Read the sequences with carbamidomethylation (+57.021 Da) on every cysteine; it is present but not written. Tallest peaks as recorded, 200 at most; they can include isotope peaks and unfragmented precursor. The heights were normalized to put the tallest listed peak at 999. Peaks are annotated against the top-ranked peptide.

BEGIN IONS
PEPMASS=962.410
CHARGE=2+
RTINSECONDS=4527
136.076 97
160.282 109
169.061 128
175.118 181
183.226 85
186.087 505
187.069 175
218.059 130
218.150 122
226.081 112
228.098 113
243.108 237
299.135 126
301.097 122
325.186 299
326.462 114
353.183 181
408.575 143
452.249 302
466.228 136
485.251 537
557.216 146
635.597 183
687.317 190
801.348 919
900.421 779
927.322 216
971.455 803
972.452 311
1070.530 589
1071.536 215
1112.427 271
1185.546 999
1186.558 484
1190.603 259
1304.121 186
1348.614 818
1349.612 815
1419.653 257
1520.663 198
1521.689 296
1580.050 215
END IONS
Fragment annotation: 1185.55 (y10), 801.35 (y6), 1348.61 (y11), 1349.61 (y11 isotope), 971.46 (y8), 900.42 (y7), 1070.53 (y9), 485.25 (y3), 186.09 (b2), 1186.56 (y10 isotope), 972.45 (y8 isotope), 1419.65 (y12), 243.11 (b3), 1071.54 (y9 isotope), 687.32 (y5), 175.12 (y1), 557.22 (b6-H2O), 218.06 (int(GC)), 169.06 (b2-NH3), 226.08 (b3-NH3), 136.08 (Y immonium)
Peptide call: GQGCTAYDVAVNSDFYR as its M+1 isotope [90%]
Modified residues: only the fixed ones | Backbone bonds with an ion: 12 of 16 | Protein match: PIH1 domain-containing protein 1 (PIH1D1, Q9NWS0) | Position in protein: 114-130 | Precursor neutral mass: 1922.805 Da (M+1 peak) | Order taken from the database: G1-Q2, C4-T5, S13-D14, F15-Y16

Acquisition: Sample from Homo sapiens. Peptides were generated by digestion with trypsin. Fragment ions were generated by HCD.